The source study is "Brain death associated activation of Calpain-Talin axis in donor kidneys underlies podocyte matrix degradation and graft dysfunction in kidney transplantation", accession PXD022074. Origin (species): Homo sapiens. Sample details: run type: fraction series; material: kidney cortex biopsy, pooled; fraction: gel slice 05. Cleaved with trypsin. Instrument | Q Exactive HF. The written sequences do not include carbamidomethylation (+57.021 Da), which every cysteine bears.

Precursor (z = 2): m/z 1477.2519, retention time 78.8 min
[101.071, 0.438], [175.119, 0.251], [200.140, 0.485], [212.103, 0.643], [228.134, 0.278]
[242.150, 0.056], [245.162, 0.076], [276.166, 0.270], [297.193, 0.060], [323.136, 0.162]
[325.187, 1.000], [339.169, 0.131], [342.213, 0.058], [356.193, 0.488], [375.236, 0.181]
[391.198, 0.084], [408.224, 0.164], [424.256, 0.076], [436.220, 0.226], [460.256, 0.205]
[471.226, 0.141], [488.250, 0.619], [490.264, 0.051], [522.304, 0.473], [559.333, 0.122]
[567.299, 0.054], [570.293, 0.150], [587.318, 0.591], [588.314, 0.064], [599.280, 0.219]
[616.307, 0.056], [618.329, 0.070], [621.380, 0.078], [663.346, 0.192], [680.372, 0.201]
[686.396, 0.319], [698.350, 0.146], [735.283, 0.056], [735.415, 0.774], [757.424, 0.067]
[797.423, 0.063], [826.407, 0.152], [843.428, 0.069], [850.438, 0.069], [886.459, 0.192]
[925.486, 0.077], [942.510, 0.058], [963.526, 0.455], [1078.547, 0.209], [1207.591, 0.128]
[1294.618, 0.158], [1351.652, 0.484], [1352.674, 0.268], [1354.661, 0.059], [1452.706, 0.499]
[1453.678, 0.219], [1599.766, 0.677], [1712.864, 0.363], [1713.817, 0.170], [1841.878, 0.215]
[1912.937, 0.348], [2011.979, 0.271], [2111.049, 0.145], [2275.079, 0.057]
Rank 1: NLQPNLYVVAELFTGSEDLDNVFVTR (99%)
Formula: C133H205N33O43
Calculated monoisotopic mass: 2952.4869 Da
Explained intensity: 80%
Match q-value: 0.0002
Protein match: Glycogen debranching enzyme (AGL, P35573)
Species: Homo sapiens
Interpreted peaks: imm. Q = 101.071 | y1 = 175.119 | a2 = 200.140 | int(PN) = 212.103 | b2 = 228.134 | int(LQ) = 242.150 | y2 = 276.166 | int(PNL) = 325.187 | b3-NH3 = 339.169 | b3 = 356.193 | y3 = 375.236 | int(NLY) = 391.198 | b4-NH3 = 436.220 | int(NVFV) = 460.256 | int(PNLY) = 488.250 | int(NLYV) = 490.264 | y4 = 522.304 | b5 = 567.299 | int(PNLYV) = 587.318 | y5 = 621.380 | b6-NH3 = 663.346 | b6 = 680.372 | y6 = 735.415 | b7-NH3 = 826.407 | b7 = 843.428 | y7 = 850.438 | b8-NH3 = 925.486 | b8 = 942.510 | y8 = 963.526 | y9 = 1078.547 | y10 = 1207.591 | y11 = 1294.618 | y12 = 1351.652 | y24-H2O++ = 1354.661 | y13 = 1452.706 | y14 = 1599.766 | y15 = 1712.864 | y16 = 1841.878 | y17 = 1912.937 | y18 = 2011.979 | y19 = 2111.049